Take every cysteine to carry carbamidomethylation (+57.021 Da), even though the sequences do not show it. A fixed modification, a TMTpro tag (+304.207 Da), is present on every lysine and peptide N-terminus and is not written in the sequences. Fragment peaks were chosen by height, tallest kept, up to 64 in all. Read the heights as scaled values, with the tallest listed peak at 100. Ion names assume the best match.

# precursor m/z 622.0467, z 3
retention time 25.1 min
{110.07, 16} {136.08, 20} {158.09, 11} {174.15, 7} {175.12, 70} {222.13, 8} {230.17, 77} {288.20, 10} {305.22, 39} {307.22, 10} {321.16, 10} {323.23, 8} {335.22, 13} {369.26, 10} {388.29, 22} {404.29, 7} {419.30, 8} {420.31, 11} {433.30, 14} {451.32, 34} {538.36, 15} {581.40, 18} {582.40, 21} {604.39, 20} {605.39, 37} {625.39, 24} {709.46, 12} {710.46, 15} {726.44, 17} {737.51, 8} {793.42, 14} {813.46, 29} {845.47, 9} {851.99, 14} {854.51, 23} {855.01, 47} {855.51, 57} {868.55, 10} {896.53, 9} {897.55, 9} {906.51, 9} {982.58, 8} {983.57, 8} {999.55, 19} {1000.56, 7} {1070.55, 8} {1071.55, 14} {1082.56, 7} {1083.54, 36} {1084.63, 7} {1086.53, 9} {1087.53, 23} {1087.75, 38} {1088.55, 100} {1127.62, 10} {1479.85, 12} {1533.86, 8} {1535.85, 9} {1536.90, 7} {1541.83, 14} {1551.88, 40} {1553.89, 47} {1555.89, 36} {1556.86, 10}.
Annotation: 451.32 -> y1; 538.36 -> y2; 625.39 -> y3; 726.44 -> y4; 813.46 -> y5; 999.55 -> y6; 1127.62 -> y7; 737.51 -> b1; 369.26 -> b1^2; 433.30 -> b2^2; 305.22 -> cleaved tag
Sequences that fit:
1. KQWSTSSK (confidence 0.90)
PTMs: only the fixed ones; Calculated mass: 1863.1036 Da; Mass error: +7.9 ppm; Cleavages seen: 7 of 7; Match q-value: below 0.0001; Precursor neutral mass: 1863.118 Da; Order taken from the database: none

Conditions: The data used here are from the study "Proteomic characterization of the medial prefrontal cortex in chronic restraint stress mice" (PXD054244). Organism: Mus musculus. The sample: material: medial prefrontal cortex. The proteins had been digested by trypsin. Measured on Orbitrap Fusion Lumos.